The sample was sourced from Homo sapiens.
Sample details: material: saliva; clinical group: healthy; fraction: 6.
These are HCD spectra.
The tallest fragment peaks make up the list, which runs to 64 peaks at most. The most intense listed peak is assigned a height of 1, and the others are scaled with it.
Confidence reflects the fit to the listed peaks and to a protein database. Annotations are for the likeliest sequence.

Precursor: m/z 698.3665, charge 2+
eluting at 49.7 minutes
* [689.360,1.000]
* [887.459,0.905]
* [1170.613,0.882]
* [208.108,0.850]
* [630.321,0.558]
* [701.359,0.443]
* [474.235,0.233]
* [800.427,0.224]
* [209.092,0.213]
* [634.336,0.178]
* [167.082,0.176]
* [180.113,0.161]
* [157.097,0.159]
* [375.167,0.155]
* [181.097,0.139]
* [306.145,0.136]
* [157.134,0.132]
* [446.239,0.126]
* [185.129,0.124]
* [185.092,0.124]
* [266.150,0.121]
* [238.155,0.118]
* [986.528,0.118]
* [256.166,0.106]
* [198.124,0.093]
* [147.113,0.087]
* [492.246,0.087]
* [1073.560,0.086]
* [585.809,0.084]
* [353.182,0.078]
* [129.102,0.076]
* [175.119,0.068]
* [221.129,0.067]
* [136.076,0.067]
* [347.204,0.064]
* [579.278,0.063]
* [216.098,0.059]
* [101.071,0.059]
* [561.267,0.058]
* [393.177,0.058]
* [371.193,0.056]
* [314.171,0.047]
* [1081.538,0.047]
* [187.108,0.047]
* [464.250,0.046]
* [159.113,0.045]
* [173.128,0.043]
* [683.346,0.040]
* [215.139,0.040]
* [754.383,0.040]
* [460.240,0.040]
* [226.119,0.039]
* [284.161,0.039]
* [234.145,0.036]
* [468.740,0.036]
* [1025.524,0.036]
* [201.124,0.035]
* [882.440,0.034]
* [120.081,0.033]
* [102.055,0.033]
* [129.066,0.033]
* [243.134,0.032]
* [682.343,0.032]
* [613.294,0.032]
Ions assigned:
101.071	a1
157.097	internal PS-CO
159.113	internal SV-CO
167.082	internal PS-H2O
175.119	y1
185.092	internal PS
187.108	internal SV
198.124	a2
208.108	b2-H2O
209.092	b2-NH3
226.119	b2
266.150	internal PSV-H2O
284.161	internal PSV
306.145	b3-NH3
347.204	y3
371.193	internal PSVS
393.177	b4-NH3
492.246	b5-NH3
579.278	b6-NH3
585.809	y12^2
613.294	y6-NH3
630.321	y6
634.336	y13^2
683.346	y7-H2O
689.360	p-H2O^2
701.359	y7
800.427	y8
887.459	y9
986.528	y10
1073.560	y11
1170.613	y12
Top candidate: QPPSVSVAPGQ(deam)TAR
Match confidence: 99%
Calculated monoisotopic mass: 1394.7154 Da
Error: +2.2 ppm
Matched intensity: 74%
Species: Homo sapiens
Precursor neutral mass: 1394.718 Da